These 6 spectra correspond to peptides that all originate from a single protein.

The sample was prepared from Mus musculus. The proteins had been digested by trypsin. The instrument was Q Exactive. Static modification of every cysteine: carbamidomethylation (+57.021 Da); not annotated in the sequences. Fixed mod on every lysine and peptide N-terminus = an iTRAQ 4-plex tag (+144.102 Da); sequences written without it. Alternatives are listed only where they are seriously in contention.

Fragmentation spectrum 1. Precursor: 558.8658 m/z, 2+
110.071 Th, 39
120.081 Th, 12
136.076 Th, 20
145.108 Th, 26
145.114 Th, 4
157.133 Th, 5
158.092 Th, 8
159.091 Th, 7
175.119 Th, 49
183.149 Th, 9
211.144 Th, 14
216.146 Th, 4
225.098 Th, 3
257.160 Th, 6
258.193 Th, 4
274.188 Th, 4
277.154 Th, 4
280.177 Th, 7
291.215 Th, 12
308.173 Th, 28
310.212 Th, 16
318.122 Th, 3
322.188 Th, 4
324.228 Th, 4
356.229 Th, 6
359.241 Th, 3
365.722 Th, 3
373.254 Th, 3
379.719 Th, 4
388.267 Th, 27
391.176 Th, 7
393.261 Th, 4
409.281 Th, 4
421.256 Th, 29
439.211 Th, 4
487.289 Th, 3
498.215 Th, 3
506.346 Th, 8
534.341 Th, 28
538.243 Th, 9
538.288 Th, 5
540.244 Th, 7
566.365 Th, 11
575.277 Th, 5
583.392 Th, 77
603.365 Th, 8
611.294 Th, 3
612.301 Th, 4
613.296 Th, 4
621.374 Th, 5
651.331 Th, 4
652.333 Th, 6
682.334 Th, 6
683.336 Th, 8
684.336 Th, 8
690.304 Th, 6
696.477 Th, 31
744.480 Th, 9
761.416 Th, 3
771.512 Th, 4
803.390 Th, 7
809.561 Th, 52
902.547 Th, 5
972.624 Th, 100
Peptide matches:
1. YLLPIVVR, probability 0.99
Fragment annotation: {"y1+": 175.119, "y2+": 274.188, "y3+": 373.254, "y5+": 583.392, "y6+": 696.477, "y7+": 809.561, "b1+": 308.173, "b2+": 421.256, "b3+": 534.341, "b5+": 744.480, "y1-NH3+": 158.092, "y2-NH3+": 257.160, "y3-NH3+": 356.229, "y5-NH3+": 566.365, "a1+": 280.177, "a2+": 393.261, "a3+": 506.346, "LP-CO internal": 183.149, "LP internal": 211.144, "PIV internal": 310.212, "LLP internal": 324.228, "PIVV internal": 409.281, "Y immonium": 136.076, "cleaved tag": 145.108}

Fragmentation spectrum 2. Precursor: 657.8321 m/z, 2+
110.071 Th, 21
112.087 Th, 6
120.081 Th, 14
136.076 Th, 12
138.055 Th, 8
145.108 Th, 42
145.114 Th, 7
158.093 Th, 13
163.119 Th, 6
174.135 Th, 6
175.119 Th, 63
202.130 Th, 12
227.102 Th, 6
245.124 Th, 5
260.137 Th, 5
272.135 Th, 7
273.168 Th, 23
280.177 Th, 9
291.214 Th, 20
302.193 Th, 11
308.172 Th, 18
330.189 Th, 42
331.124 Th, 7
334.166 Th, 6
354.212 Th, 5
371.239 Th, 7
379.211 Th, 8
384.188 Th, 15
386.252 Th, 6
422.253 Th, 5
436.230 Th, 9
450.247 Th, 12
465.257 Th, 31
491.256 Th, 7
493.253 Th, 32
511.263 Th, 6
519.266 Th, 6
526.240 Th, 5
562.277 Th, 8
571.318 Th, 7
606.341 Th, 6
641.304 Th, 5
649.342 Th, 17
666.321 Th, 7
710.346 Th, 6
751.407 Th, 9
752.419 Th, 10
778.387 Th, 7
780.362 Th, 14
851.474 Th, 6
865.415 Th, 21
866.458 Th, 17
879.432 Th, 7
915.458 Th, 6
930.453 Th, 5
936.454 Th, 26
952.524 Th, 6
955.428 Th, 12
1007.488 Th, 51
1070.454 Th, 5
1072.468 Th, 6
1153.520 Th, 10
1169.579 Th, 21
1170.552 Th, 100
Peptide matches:
1. YAASENVFNR, probability 0.99
Fragment annotation: {"y1+": 175.119, "y3+": 436.230, "y5+": 649.342, "y6+": 778.387, "y7+": 865.415, "y8+": 936.454, "y9+": 1007.488, "b1+": 308.172, "b2+": 379.211, "b3+": 450.247, "b5+": 666.321, "b6+": 780.362, "b7+": 879.432, "y1-NH3+": 158.093, "y2-NH3+": 272.135, "b4-H2O+": 519.266, "a1+": 280.177, "a3+": 422.253, "SEN internal": 331.124, "R-NH3 immonium": 112.087, "F immonium": 120.081, "Y immonium": 136.076, "cleaved tag": 145.108}

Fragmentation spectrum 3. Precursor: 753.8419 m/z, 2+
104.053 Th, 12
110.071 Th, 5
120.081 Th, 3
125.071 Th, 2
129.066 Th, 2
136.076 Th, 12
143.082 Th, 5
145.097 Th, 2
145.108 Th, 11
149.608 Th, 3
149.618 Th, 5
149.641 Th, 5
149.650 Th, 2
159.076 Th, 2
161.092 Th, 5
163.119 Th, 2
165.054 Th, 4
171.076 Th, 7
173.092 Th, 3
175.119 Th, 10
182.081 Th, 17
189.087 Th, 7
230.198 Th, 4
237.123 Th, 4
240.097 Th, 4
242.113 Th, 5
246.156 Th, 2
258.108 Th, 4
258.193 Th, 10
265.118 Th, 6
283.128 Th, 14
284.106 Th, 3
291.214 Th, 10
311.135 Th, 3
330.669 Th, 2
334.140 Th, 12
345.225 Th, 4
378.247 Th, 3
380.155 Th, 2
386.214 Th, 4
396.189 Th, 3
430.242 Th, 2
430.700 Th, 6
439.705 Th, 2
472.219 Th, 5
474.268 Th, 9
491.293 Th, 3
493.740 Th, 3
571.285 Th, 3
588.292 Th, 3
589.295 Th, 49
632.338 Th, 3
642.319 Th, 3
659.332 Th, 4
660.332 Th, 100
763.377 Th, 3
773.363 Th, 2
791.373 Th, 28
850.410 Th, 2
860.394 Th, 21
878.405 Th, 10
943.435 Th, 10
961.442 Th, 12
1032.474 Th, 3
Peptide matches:
1. LSEDAMSTASSTY, probability 0.99
Fragment annotation: {"y1+": 182.081, "y2+": 283.128, "b1+": 258.193, "b2+": 345.225, "b3+": 474.268, "b4+": 589.295, "b5+": 660.332, "b6+": 791.373, "b7+": 878.405, "y2-H2O+": 265.118, "b4-H2O+": 571.285, "b5-H2O+": 642.319, "b6-H2O+": 773.363, "b7-H2O+": 860.394, "b8-H2O+": 961.442, "b9-H2O+": 1032.474, "a1+": 230.198, "a5+": 632.338, "a6+": 763.377, "a7+": 850.410, "TA-CO internal": 145.097, "AS internal": 159.076, "ST-CO internal": 161.092, "ST-H2O internal": 171.076, "TA internal": 173.092, "ST internal": 189.087, "M immonium": 104.053, "Y immonium": 136.076, "cleaved tag": 145.108}

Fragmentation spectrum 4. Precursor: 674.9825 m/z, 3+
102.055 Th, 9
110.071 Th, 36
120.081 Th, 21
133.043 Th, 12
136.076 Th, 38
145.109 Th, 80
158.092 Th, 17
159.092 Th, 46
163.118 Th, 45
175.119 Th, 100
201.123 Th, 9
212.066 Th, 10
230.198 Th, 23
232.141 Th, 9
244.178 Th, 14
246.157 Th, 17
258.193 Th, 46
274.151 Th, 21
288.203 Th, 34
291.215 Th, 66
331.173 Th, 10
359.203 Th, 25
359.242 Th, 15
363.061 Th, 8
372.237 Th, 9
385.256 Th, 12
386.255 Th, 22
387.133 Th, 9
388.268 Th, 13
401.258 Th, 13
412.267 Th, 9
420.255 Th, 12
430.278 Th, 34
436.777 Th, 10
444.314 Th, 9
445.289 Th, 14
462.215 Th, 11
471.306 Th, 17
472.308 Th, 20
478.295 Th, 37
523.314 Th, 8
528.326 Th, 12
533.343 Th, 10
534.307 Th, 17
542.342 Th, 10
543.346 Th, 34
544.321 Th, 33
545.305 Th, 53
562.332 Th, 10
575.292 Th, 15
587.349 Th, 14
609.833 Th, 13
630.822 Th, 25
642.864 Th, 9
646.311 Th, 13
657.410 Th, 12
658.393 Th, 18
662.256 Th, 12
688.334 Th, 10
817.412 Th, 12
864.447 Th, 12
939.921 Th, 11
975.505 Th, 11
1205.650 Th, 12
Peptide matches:
1. EVCDDERDCIAVLER, probability 0.99
Fragment annotation: {"y1+": 175.119, "y5+": 587.349, "y10++": 630.822, "y11++": 688.334, "b1+": 274.151, "b9++": 662.256, "y1-NH3+": 158.092, "a1+": 246.157, "E immonium": 102.055, "C(cam) immonium": 133.043, "cleaved tag": 145.109}

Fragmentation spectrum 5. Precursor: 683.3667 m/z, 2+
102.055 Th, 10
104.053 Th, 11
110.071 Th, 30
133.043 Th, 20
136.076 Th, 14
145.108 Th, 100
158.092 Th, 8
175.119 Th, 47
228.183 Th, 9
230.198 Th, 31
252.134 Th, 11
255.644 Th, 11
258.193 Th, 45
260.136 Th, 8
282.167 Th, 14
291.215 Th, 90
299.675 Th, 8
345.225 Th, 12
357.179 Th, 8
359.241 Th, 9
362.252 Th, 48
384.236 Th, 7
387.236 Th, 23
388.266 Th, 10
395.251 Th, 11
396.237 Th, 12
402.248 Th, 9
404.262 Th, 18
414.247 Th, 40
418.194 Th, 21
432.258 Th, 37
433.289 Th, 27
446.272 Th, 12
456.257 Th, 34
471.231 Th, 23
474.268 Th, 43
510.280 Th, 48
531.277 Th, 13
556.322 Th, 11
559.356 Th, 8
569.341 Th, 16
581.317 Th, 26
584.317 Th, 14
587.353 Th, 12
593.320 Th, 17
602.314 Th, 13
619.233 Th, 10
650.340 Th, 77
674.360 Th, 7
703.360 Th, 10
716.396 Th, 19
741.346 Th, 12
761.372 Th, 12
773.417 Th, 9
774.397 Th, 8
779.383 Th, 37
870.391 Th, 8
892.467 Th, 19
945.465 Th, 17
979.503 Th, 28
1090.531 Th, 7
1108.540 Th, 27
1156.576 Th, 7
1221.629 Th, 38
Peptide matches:
1. LESLEGCAAK, probability 0.99
Fragment annotation: {"y1+": 291.215, "y2+": 362.252, "y3+": 433.289, "y4+": 593.320, "y5+": 650.340, "y6+": 779.383, "y7+": 892.467, "y8+": 979.503, "y9+": 1108.540, "b1+": 258.193, "b2+": 387.236, "b3+": 474.268, "b4+": 587.353, "b5+": 716.396, "b6+": 773.417, "y2-NH3+": 345.225, "y6-H2O+": 761.372, "y9-H2O+": 1090.531, "b3-H2O+": 456.257, "b4-H2O+": 569.341, "a1+": 230.198, "a2+": 359.241, "a3+": 446.272, "a4+": 559.356, "precursor-H2O++": 674.360, "E immonium": 102.055, "C(cam) immonium": 133.043, "cleaved tag": 145.108}

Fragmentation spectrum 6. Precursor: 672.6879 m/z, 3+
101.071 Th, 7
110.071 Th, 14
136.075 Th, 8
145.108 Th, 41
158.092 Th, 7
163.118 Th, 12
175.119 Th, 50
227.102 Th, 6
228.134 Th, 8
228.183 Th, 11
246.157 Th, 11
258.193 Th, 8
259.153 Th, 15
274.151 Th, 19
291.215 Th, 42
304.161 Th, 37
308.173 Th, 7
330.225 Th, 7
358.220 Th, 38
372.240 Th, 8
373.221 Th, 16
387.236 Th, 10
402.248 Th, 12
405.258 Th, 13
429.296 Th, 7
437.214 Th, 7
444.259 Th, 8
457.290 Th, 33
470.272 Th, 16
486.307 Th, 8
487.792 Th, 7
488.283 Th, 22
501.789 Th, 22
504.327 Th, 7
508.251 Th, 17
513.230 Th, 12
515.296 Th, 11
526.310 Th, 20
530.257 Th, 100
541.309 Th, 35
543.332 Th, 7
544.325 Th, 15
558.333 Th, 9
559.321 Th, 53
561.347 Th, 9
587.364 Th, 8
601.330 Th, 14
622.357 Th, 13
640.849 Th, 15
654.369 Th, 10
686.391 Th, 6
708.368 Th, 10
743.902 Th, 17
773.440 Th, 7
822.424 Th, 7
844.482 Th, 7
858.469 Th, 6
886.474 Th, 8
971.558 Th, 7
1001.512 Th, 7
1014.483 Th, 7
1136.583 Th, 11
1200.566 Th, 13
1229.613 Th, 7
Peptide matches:
1. IDLDKELQQDPEER, probability 0.99
Fragment annotation: {"y1+": 175.119, "y2+": 304.161, "y4+": 530.257, "y8+": 1014.483, "y10++": 708.368, "y12++": 822.424, "b1+": 258.193, "b2+": 373.221, "b3+": 486.307, "b4+": 601.330, "b6++": 501.789, "b7++": 558.333, "b8++": 622.357, "b9++": 686.391, "b10++": 743.902, "y1-NH3+": 158.092, "y4-NH3+": 513.230, "Q immonium": 101.071, "cleaved tag": 145.108}

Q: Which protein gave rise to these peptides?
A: Serine/threonine-protein phosphatase 4 regulatory subunit 1 (Ppp4r1, Q8K2V1).

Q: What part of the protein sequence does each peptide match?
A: YAASENVFNR (54-63), EVCDDERDCIAVLER (76-90), YLLPIVVR (131-138), LESLEGCAAK (379-388), IDLDKELQQDPEER (467-480), LSEDAMSTASSTY (939-951).

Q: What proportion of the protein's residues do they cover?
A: 70 of 951 residues, which is 7%.